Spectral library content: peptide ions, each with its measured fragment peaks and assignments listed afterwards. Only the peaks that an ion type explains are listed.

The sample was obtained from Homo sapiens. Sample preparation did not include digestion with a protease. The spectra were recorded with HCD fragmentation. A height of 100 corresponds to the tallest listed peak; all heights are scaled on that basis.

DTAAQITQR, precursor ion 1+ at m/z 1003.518
112.087  2 <imm(R-NH3)>
175.119  31 <y1+>
200.104  5 <internal-AQ>
214.156  2 <internal-QI-CO>
217.083  2 <b2+>
230.114  6 <internal-TQ>
242.151  2 <internal-QI>
271.140  8 <internal-AAQ>
288.119  16 <b3+>
303.178  6 <y2+>
313.188  2 <internal-AQI>
325.189  4 <internal-QIT-H2O>
341.145  2 <b4-H2O+>
343.201  3 <internal-QIT>
359.157  28 <b4+>
372.188  4 <internal-TAAQ>
384.226  2 <internal-AAQI>
404.226  7 <y3+>
414.238  2 <internal-AQIT>
459.218  2 <a5+>
469.205  5 <b5-H2O+>
470.189  3 <b5-NH3+>
487.216  29 <b5+>
500.284  7 <y4-NH3+>
517.310  5 <y4+>
572.307  2 <a6+>
582.289  4 <b6-H2O+>
583.274  3 <b6-NH3+>
600.299  13 <b6+>
628.341  4 <y5-NH3+>
645.368  3 <y5+>
683.336  4 <b7-H2O+>
699.385  2 <y6-NH3+>
701.347  5 <b7+>
716.407  3 <y6+>
787.443  5 <y7+>
870.482  3 <y8-H2O+>
871.469  2 <y8-NH3+>
888.491  100 <y8+>
985.507  20 <precursor-H2O+>
986.492  23 <precursor-NH3+>
Certainty: 0.99

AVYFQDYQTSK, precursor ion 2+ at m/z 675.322
120.081  16 <imm(F)>
129.102  17 <y1-H2O+>
136.076  100 <imm(Y)>
143.118  53 <a2+>
171.113  26 <b2+>
234.145  11 <y2+>
334.178  12 <b3+>
335.191  15 <y3+>
391.162  7 <internal-FQD>
446.217  6 <y4-NH3+>
463.247  6 <y4+>
481.243  14 <b4+>
626.316  20 <y5+>
741.338  37 <y6+>
851.399  6 <y7-H2O+>
852.375  23 <y7-NH3+>
869.399  37 <y7+>
1016.469  39 <y8+>
1179.519  32 <y9+>
Certainty: 0.99